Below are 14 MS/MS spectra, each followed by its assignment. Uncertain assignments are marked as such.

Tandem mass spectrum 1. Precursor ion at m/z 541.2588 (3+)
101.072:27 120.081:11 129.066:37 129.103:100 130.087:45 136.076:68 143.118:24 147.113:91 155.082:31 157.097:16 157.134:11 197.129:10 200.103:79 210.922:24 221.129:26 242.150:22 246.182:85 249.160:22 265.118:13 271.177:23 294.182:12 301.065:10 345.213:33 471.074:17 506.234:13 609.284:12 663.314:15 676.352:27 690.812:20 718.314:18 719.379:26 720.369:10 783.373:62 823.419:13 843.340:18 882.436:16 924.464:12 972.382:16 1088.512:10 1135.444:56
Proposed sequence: GAIYEGRPN[+0.9840]GMNDVK
Chance of being right: 95%
Next best: -
Modified residues: deamidation on N9
Calculated monoisotopic mass: 1620.7566 Da
Bond coverage: 7 of 14
Organism: Bacillus subtilis
Observed mass: 1620.755 Da
Fragment annotation:
101.072 27 a2
120.081 11 unassigned
129.066 37 b2
129.103 100 y1-H2O
130.087 45 y1-NH3
136.076 68 imm(Y)
143.118 24 unassigned
147.113 91 y1
155.082 31 unassigned
157.097 16 unassigned
157.134 11 unassigned
197.129 10 unassigned
200.103 79 unassigned
210.922 24 unassigned
221.129 26 unassigned
242.150 22 b3
246.182 85 y2
249.160 22 unassigned
265.118 13 unassigned
271.177 23 unassigned
294.182 12 unassigned
301.065 10 unassigned
345.213 33 unassigned
471.074 17 unassigned
506.234 13 internal YEGR
609.284 12 y11²⁺
663.314 15 y6
676.352 27 unassigned
690.812 20 y12²⁺
718.314 18 unassigned
719.379 26 unassigned
720.369 10 unassigned
783.373 62 unassigned
823.419 13 unassigned
843.340 18 unassigned
882.436 16 unassigned
924.464 12 unassigned
972.382 16 unassigned
1088.512 10 y10
1135.444 56 unassigned

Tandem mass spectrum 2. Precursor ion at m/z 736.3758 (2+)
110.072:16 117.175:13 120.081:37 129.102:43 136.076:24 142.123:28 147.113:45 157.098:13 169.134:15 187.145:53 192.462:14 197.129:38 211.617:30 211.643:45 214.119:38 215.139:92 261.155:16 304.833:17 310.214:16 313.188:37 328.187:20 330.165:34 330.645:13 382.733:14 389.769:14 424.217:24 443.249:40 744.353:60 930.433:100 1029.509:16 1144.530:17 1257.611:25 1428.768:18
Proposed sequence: LTLDVWT[-18.0106]DGSTGPK
Chance of being right: 10%
Next best: LTLDVWTDGST[-18.0106]GPK - 10%; LTLDVWTD[-18.0106]GSTGPK - 10%; another sequence or form - 70%
Same sequence; the site is what is uncertain.
Observed mass: 1470.737 Da
Fragment annotation for the first candidate:
110.072 16 unassigned
117.175 13 unassigned
120.081 37 unassigned
129.102 43 y1-H2O
136.076 24 unassigned
142.123 28 unassigned
147.113 45 y1
157.098 13 unassigned
169.134 15 unassigned
187.145 53 a2
192.462 14 unassigned
197.129 38 b2-H2O
211.617 30 unassigned
211.643 45 unassigned
214.119 38 unassigned
215.139 92 b2
261.155 16 unassigned
304.833 17 unassigned
310.214 16 b3-H2O
313.188 37 unassigned
328.187 20 internal LDV
330.165 34 internal TLD
330.645 13 unassigned
382.733 14 unassigned
389.769 14 unassigned
424.217 24 unassigned
443.249 40 b4
744.353 60 y8
930.433 100 y9
1029.509 16 y10
1144.530 17 y11
1257.611 25 y12
1428.768 18 unassigned

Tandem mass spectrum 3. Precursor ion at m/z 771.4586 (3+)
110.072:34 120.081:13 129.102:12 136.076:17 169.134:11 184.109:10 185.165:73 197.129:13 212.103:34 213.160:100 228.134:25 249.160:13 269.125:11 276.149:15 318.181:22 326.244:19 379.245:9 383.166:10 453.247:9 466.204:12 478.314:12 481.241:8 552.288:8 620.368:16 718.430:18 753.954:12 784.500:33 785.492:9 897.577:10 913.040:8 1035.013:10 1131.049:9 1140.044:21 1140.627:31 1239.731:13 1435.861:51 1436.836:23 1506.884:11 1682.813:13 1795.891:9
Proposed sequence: LVIYGFLAPVVNELPIE[+14.0157]GVKK
Chance of being right: 35%
Next best: another sequence or form - 65%
Observed mass: 2311.354 Da
Fragment annotation:
110.072 34 unassigned
120.081 13 imm(F)
129.102 12 y1-H2O
136.076 17 imm(Y)
169.134 11 internal PV-CO
184.109 10 unassigned
185.165 73 a2
197.129 13 internal PV
212.103 34 unassigned
213.160 100 b2
228.134 25 unassigned
249.160 13 unassigned
269.125 11 unassigned
276.149 15 unassigned
318.181 22 internal GFL
326.244 19 b3
379.245 9 unassigned
383.166 10 unassigned
453.247 9 unassigned
466.204 12 unassigned
478.314 12 unassigned
481.241 8 unassigned
552.288 8 unassigned
620.368 16 y11²⁺
718.430 18 y13²⁺
753.954 12 y14²⁺
784.500 33 y7
785.492 9 unassigned
897.577 10 y8
913.040 8 unassigned
1035.013 10 unassigned
1131.049 9 unassigned
1140.044 21 unassigned
1140.627 31 unassigned
1239.731 13 y11
1435.861 51 y13
1436.836 23 unassigned
1506.884 11 y14
1682.813 13 unassigned
1795.891 9 unassigned

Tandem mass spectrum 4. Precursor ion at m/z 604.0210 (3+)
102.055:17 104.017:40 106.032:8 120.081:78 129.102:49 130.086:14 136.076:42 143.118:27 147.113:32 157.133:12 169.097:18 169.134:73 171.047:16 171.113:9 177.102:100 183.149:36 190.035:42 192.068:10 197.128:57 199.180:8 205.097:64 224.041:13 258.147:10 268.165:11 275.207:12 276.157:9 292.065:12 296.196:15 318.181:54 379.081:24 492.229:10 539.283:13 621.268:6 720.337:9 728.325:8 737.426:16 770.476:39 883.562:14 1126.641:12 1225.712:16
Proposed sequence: GFLAPVVNELPIEGVKK
Chance of being right: 99%
Next best: -
Modified residues: none
Calculated monoisotopic mass: 1809.0400 Da
Bond coverage: 8 of 16
Organism: Bacillus subtilis
Observed mass: 1809.041 Da
Fragment annotation:
102.055 17 imm(E)
104.017 40 unassigned
106.032 8 unassigned
120.081 78 imm(F)
129.102 49 y1-H2O
130.086 14 y1-NH3
136.076 42 unassigned
143.118 27 unassigned
147.113 32 y1
157.133 12 unassigned
169.097 18 internal AP
169.134 73 internal PV-CO
171.047 16 unassigned
171.113 9 unassigned
177.102 100 a2
183.149 36 unassigned
190.035 42 unassigned
192.068 10 unassigned
197.128 57 internal PV
199.180 8 unassigned
205.097 64 b2
224.041 13 unassigned
258.147 10 unassigned
268.165 11 internal APV
275.207 12 y2
276.157 9 unassigned
292.065 12 unassigned
296.196 15 internal PVV
318.181 54 b3
379.081 24 unassigned
492.229 10 unassigned
539.283 13 internal PVVNE
621.268 6 unassigned
720.337 9 unassigned
728.325 8 unassigned
737.426 16 unassigned
770.476 39 y7
883.562 14 y8
1126.641 12 y10
1225.712 16 y11

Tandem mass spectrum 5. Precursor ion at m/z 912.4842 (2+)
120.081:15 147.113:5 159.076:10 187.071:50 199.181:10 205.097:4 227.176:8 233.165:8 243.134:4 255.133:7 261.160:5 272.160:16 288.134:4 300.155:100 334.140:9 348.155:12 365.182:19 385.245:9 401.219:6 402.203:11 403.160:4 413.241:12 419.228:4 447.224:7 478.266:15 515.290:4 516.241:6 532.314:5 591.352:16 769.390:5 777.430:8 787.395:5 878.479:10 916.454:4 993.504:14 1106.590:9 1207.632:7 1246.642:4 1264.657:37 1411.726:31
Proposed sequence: GELLFGTIDTWLIW[+31.9898]K
Chance of being right: 90%
Next best: -
Modified residues: dioxidation on W14
Calculated monoisotopic mass: 1822.9505 Da
Bond coverage: 13 of 14
Organism: Bacillus subtilis
Observed mass: 1822.954 Da
Fragment annotation:
120.081 15 imm(F)
147.113 5 y1
159.076 10 a2
187.071 50 b2
199.181 10 internal LL-CO
205.097 4 internal FG
227.176 8 internal LL
233.165 8 internal LF-CO
243.134 4 internal EL
255.133 7 unassigned
261.160 5 internal LF
272.160 16 a3
288.134 4 internal TW
300.155 100 b3
334.140 9 unassigned
348.155 12 y2-NH3
365.182 19 y2
385.245 9 a4
401.219 6 internal TWL
402.203 11 unassigned
403.160 4 internal DTW
413.241 12 b4
419.228 4 internal LFGT
447.224 7 unassigned
478.266 15 y3
515.290 4 unassigned
516.241 6 unassigned
532.314 5 unassigned
591.352 16 y4
769.390 5 unassigned
777.430 8 y5
787.395 5 unassigned
878.479 10 y6
916.454 4 unassigned
993.504 14 y7
1106.590 9 y8
1207.632 7 y9
1246.642 4 y10-H2O
1264.657 37 y10
1411.726 31 y11

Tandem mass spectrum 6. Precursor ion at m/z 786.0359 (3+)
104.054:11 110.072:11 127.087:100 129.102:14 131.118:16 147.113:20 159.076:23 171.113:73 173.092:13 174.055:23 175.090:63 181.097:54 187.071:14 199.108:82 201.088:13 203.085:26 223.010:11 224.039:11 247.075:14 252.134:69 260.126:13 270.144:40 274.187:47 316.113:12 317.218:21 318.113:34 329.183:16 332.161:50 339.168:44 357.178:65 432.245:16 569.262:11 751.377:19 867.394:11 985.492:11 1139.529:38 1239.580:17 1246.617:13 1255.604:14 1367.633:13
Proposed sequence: AMDAEAGVMISASHNPVQDN[+0.9840]GIK
Chance of being right: 90%
Next best: -
Modified residues: deamidation on N20
Calculated monoisotopic mass: 2355.0835 Da
Bond coverage: 6 of 22
Organism: Bacillus subtilis
Observed mass: 2355.086 Da
Fragment annotation:
104.054 11 imm(M)
110.072 11 imm(H)
127.087 100 unassigned
129.102 14 y1-H2O
131.118 16 unassigned
147.113 20 y1
159.076 23 unassigned
171.113 73 unassigned
173.092 13 unassigned
174.055 23 unassigned
175.090 63 a2
181.097 54 unassigned
187.071 14 unassigned
199.108 82 unassigned
201.088 13 unassigned
203.085 26 b2
223.010 11 unassigned
224.039 11 unassigned
247.075 14 unassigned
252.134 69 unassigned
260.126 13 unassigned
270.144 40 unassigned
274.187 47 unassigned
316.113 12 unassigned
317.218 21 y3
318.113 34 b3
329.183 16 unassigned
332.161 50 unassigned
339.168 44 unassigned
357.178 65 unassigned
432.245 16 y4
569.262 11 unassigned
751.377 19 unassigned
867.394 11 unassigned
985.492 11 y9
1139.529 38 unassigned
1239.580 17 unassigned
1246.617 13 unassigned
1255.604 14 unassigned
1367.633 13 unassigned

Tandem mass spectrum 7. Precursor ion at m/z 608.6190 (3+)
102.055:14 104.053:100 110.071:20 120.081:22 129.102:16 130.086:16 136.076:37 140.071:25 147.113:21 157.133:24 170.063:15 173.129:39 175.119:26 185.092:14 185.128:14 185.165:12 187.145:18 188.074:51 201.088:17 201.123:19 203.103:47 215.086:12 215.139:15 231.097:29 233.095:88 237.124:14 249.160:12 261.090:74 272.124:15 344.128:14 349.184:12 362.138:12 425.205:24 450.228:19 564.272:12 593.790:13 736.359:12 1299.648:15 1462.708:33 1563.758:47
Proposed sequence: METYILSLDQGTTSSR with a sodium ion in place of a proton (+21.982 Da) (unlocalised)
Chance of being right: 90%
Next best: -
Organism: Bacillus subtilis
Observed mass: 1822.835 Da
Fragment annotation:
102.055 14 imm(E)
104.053 100 imm(M)
110.071 20 unassigned
120.081 22 unassigned
129.102 16 unassigned
130.086 16 unassigned
136.076 37 imm(Y)
140.071 25 unassigned
147.113 21 unassigned
157.133 24 unassigned
170.063 15 unassigned
173.129 39 internal LS-CO
175.119 26 y1
185.092 14 internal TT-H2O
185.128 14 unassigned
185.165 12 unassigned
187.145 18 unassigned
188.074 51 unassigned
201.088 17 unassigned
201.123 19 internal LS
203.103 47 internal TT
215.086 12 unassigned
215.139 15 unassigned
231.097 29 internal ET
233.095 88 a2
237.124 14 unassigned
249.160 12 unassigned
261.090 74 b2
272.124 15 unassigned
344.128 14 b3-H2O
349.184 12 y3
362.138 12 b3
425.205 24 unassigned
450.228 19 y4
564.272 12 unassigned
593.790 13 y11²⁺
736.359 12 y7
1299.648 15 y12
1462.708 33 y13
1563.758 47 y14

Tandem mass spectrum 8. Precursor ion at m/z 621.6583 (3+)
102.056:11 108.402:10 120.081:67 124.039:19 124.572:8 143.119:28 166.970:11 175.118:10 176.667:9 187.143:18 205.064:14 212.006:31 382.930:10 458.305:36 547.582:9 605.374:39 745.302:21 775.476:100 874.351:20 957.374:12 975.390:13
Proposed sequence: DRAEASN[+0.9840]ETIGLFGLLR
Chance of being right: 85%
Next best: another sequence or form - 15%
Modified residues: deamidation on N7
Calculated monoisotopic mass: 1861.9534 Da
Bond coverage: 7 of 16
Organism: Bacillus subtilis
Observed mass: 1861.953 Da
Fragment annotation:
102.056 11 imm(E)
108.402 10 unassigned
120.081 67 imm(F)
124.039 19 unassigned
124.572 8 unassigned
143.119 28 unassigned
166.970 11 unassigned
175.118 10 y1
176.667 9 unassigned
187.143 18 unassigned
205.064 14 unassigned
212.006 31 unassigned
382.930 10 unassigned
458.305 36 y4
547.582 9 unassigned
605.374 39 y5
745.302 21 b7
775.476 100 y7
874.351 20 b8
957.374 12 b9-H2O
975.390 13 b9

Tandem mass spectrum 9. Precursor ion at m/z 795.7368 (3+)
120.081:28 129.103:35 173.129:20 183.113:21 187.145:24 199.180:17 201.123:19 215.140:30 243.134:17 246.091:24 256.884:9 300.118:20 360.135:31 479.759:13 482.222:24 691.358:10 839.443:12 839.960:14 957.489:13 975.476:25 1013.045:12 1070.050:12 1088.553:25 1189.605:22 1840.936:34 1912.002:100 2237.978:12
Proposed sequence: MNNIAYIALGSNIGDRETYLR via the M+1 peak
Chance of being right: 90%
Next best: -
Modified residues: none
Calculated monoisotopic mass: 2383.1954 Da
Bond coverage: 5 of 20
Organism: Bacillus subtilis
Observed mass: 2384.189 Da (M+1 peak)
Fragment annotation:
120.081 28 unassigned
129.103 35 unassigned
173.129 20 unassigned
183.113 21 unassigned
187.145 24 unassigned
199.180 17 unassigned
201.123 19 unassigned
215.140 30 unassigned
243.134 17 unassigned
246.091 24 b2
256.884 9 unassigned
300.118 20 unassigned
360.135 31 b3
479.759 13 unassigned
482.222 24 unassigned
691.358 10 unassigned
839.443 12 y15²⁺
839.960 14 unassigned
957.489 13 unassigned
975.476 25 unassigned
1013.045 12 y18²⁺
1070.050 12 y19²⁺
1088.553 25 unassigned
1189.605 22 unassigned
1840.936 34 y16
1912.002 100 y17
2237.978 12 unassigned

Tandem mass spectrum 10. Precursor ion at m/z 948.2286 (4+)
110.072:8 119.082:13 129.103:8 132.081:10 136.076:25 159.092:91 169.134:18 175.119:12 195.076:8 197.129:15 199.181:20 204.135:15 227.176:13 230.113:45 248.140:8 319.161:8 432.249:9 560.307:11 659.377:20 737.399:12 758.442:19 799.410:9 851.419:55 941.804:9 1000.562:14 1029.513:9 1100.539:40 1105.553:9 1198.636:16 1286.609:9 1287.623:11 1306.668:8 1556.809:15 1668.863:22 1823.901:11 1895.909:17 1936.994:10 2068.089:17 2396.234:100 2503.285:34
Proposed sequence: LGHSGTIAYEAWPVYDETKLVDDEVEIVVQLN[+0.9840]GK via the M+1 peak
Chance of being right: 90%
Next best: -
Modified residues: deamidation on N32
Calculated monoisotopic mass: 3787.8833 Da
Bond coverage: 11 of 33
Organism: Bacillus subtilis
Observed mass: 3788.885 Da (M+1 peak)
Fragment annotation:
110.072 8 imm(H)
119.082 13 unassigned
129.103 8 y1-H2O
132.081 10 unassigned
136.076 25 imm(Y)
159.092 91 imm(W)
169.134 18 internal PV-CO
175.119 12 unassigned
195.076 8 unassigned
197.129 15 internal PV
199.181 20 unassigned
204.135 15 y2
227.176 13 unassigned
230.113 45 unassigned
248.140 8 unassigned
319.161 8 y3
432.249 9 y4
560.307 11 y5
659.377 20 y6
737.399 12 b8
758.442 19 y7
799.410 9 unassigned
851.419 55 unassigned
941.804 9 unassigned
1000.562 14 y9
1029.513 9 b10
1100.539 40 b11
1105.553 9 unassigned
1198.636 16 unassigned
1286.609 9 b12
1287.623 11 b12 isotope
1306.668 8 unassigned
1556.809 15 unassigned
1668.863 22 unassigned
1823.901 11 unassigned
1895.909 17 unassigned
1936.994 10 unassigned
2068.089 17 unassigned
2396.234 100 unassigned
2503.285 34 y22

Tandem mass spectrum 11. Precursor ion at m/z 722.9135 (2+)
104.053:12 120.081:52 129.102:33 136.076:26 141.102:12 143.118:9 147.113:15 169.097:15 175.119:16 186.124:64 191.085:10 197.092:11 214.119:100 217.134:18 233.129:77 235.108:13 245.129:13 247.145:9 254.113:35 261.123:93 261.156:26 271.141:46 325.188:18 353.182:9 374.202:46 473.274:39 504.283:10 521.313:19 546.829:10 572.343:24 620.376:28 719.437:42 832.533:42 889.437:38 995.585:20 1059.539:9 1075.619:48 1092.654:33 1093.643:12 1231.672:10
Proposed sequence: no peptide assigned
Observed mass: 1443.812 Da

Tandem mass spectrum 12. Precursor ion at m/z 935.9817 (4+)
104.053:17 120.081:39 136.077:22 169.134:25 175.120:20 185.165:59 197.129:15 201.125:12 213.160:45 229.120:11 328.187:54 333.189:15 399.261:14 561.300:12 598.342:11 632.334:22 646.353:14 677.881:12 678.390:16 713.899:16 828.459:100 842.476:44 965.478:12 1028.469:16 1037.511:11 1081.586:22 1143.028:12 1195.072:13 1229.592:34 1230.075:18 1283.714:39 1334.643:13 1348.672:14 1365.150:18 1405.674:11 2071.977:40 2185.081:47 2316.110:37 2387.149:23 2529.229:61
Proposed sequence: VIDVGTGSGILSIAAAMLEAE[+14.0157]SVHAYDLDPVAVESAR
Chance of being right: 15%
Next best: VIDVGTGSGILSIAAAMLE[+14.0157]AESVHAYDLDPVAVESAR - 15%; VIDVGTGSGILSIAAAMLEAESVHAYDLD[+14.0157]PVAVESAR - 5%; another sequence or form - 65%
Same sequence; the site is what is uncertain.
Observed mass: 3739.898 Da
Fragment annotation for the first candidate:
104.053 17 imm(M)
120.081 39 unassigned
136.077 22 imm(Y)
169.134 25 internal PV-CO
175.120 20 y1
185.165 59 a2
197.129 15 internal PV
201.125 12 internal LS
213.160 45 b2
229.120 11 internal ID
328.187 54 b3
333.189 15 y3
399.261 14 unassigned
561.300 12 y5
598.342 11 unassigned
632.334 22 y6
646.353 14 unassigned
677.881 12 unassigned
678.390 16 unassigned
713.899 16 unassigned
828.459 100 y8
842.476 44 unassigned
965.478 12 unassigned
1028.469 16 unassigned
1037.511 11 unassigned
1081.586 22 b12-H2O
1143.028 12 unassigned
1195.072 13 unassigned
1229.592 34 y23²⁺
1230.075 18 unassigned
1283.714 39 b14
1334.643 13 y12
1348.672 14 unassigned
1365.150 18 y26²⁺
1405.674 11 y13
2071.977 40 y19
2185.081 47 y20
2316.110 37 y21
2387.149 23 y22
2529.229 61 y24

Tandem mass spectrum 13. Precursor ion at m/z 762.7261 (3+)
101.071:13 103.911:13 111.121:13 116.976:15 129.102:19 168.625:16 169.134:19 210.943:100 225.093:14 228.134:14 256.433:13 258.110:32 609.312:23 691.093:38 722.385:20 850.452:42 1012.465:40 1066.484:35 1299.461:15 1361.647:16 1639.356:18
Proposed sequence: RSLDHLQPVQVYELEEAMK via the M+1 peak
Chance of being right: 60%
Next best: another sequence or form - 40%
Observed mass: 2285.156 Da (M+1 peak)
Fragment annotation:
101.071 13 imm(Q)
103.911 13 unassigned
111.121 13 unassigned
116.976 15 unassigned
129.102 19 y1-H2O
168.625 16 unassigned
169.134 19 unassigned
210.943 100 unassigned
225.093 14 unassigned
228.134 14 unassigned
256.433 13 unassigned
258.110 32 unassigned
609.312 23 b5
691.093 38 unassigned
722.385 20 b6
850.452 42 b7
1012.465 40 y8
1066.484 35 unassigned
1299.461 15 unassigned
1361.647 16 unassigned
1639.356 18 unassigned

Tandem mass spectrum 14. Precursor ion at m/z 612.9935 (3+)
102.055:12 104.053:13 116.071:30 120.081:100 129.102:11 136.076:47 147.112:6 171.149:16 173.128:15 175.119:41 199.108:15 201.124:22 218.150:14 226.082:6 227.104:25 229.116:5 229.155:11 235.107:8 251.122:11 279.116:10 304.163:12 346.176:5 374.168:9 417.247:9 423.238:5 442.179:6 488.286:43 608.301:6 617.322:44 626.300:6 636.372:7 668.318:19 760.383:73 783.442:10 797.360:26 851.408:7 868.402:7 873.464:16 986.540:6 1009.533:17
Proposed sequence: LSYATSLDLLE[+14.0157]EAIER
Chance of being right: 90%
Next best: -
Modified residues: methylation on E11
Calculated monoisotopic mass: 1835.9517 Da
Bond coverage: 9 of 15
Organism: Bacillus subtilis
Observed mass: 1835.959 Da
Fragment annotation:
102.055 12 imm(E)
104.053 13 unassigned
116.071 30 unassigned
120.081 100 unassigned
129.102 11 unassigned
136.076 47 imm(Y)
147.112 6 unassigned
171.149 16 unassigned
173.128 15 a2
175.119 41 y1
199.108 15 unassigned
201.124 22 b2
218.150 14 unassigned
226.082 6 unassigned
227.104 25 unassigned
229.116 5 internal LD
229.155 11 unassigned
235.107 8 internal YA
251.122 11 unassigned
279.116 10 unassigned
304.163 12 y2
346.176 5 b3-H2O
374.168 9 unassigned
417.247 9 y3
423.238 5 unassigned
442.179 6 unassigned
488.286 43 y4
608.301 6 unassigned
617.322 44 y5
626.300 6 unassigned
636.372 7 unassigned
668.318 19 unassigned
760.383 73 y6
783.442 10 unassigned
797.360 26 unassigned
851.408 7 b8
868.402 7 unassigned
873.464 16 y7
986.540 6 y8
1009.533 17 unassigned

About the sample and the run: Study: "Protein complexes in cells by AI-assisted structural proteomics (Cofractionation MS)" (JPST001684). Sample source (organism): Bacillus subtilis subsp. subtilis str. 168. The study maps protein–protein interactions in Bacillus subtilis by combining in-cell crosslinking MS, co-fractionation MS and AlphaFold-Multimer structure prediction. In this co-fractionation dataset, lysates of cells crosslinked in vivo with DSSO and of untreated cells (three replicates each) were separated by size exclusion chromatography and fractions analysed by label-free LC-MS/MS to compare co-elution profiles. Digested with trypsin. Instrument used: Q Exactive.